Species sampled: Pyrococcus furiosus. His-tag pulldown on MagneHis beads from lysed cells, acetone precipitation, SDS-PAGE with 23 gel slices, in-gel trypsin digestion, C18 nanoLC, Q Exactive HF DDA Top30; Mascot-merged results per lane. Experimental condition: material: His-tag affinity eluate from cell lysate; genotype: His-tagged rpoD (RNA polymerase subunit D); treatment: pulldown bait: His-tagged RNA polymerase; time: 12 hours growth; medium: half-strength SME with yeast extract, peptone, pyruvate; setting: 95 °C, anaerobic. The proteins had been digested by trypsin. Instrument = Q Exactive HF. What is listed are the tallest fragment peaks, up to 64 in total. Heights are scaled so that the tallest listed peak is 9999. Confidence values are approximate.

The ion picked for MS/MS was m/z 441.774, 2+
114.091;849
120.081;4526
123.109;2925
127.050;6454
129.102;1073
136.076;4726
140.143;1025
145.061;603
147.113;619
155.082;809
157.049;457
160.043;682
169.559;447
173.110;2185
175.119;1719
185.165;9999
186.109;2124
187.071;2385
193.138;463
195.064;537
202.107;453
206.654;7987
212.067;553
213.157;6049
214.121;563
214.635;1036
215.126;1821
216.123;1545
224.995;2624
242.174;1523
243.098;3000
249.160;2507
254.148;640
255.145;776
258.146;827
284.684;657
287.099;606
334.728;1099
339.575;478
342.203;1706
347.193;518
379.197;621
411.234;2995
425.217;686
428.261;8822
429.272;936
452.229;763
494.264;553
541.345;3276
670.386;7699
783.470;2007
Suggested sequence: VLEIPGVR - very high, 99%
Molecular formula: C40H71N11O11 | Calculated mass: 881.5335 Da | Matched intensity: 43% | Stretches of unproven order: P5-V7
Peak annotations: 175.119 = y1 | 428.261 = y4 | 214.635 = y4^2 | 541.345 = y5 | 670.386 = y6 | 783.470 = y7 | 213.157 = b2 | 342.203 = b3 | 411.234 = y4-NH3 | 185.165 = a2 | 155.082 = int(PG) | 254.148 = int(PGV)